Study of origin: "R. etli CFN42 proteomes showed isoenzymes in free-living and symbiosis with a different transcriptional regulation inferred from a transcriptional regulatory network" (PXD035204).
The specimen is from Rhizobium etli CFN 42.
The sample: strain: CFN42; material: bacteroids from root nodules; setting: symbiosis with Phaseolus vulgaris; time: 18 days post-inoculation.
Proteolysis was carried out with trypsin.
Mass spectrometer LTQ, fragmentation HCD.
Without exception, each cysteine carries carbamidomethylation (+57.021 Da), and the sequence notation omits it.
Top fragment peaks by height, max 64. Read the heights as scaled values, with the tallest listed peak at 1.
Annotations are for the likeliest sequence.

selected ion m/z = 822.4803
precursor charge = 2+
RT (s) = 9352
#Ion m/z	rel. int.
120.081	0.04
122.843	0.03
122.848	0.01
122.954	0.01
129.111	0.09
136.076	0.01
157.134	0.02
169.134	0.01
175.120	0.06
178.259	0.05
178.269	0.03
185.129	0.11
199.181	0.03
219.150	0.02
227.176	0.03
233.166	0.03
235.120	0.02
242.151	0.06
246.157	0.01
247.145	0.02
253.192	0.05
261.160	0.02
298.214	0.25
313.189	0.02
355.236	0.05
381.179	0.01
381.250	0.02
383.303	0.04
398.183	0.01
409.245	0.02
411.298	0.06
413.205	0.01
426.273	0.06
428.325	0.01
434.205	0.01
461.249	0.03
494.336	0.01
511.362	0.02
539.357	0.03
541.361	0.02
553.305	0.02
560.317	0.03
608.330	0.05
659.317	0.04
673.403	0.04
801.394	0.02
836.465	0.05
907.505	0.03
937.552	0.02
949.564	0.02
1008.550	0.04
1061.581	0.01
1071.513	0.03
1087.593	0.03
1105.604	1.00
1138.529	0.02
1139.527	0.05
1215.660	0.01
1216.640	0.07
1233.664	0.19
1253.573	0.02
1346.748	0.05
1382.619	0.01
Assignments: 175.120 is y1+ | 246.157 is y2+ | 461.249 is y4+ | 560.317 is y5+ | 673.403 is y6+ | 836.465 is y7+ | 907.505 is y8+ | 1008.550 is y9+ | 1105.604 is y10+ | 553.305 is y10++ | 1233.664 is y11+ | 1346.748 is y12+ | 185.129 is b2+ | 298.214 is b3+ | 411.298 is b4+ | 539.357 is b5+ | 1087.593 is y10-H2O+ | 1215.660 is y11-H2O+ | 1216.640 is y11-NH3+ | 608.330 is y11-H2O++ | 157.134 is a2+ | 383.303 is a4+ | 511.362 is a5+ | 199.181 is int. LL-CO | 227.176 is int. LL | 242.151 is int. LQ | 355.236 is int. LLQ | 426.273 is int. ALLQ | 136.076 is Imm-Y
Proposed peptides:
1. LALLQPTAYLVNTAR | 0.99
Modifications: none
From protein: Probable D-2-hydroxyacid dehydrogenase protein (RHE_CH00138, Q2KDX3)
Protein's organism: Rhizobium etli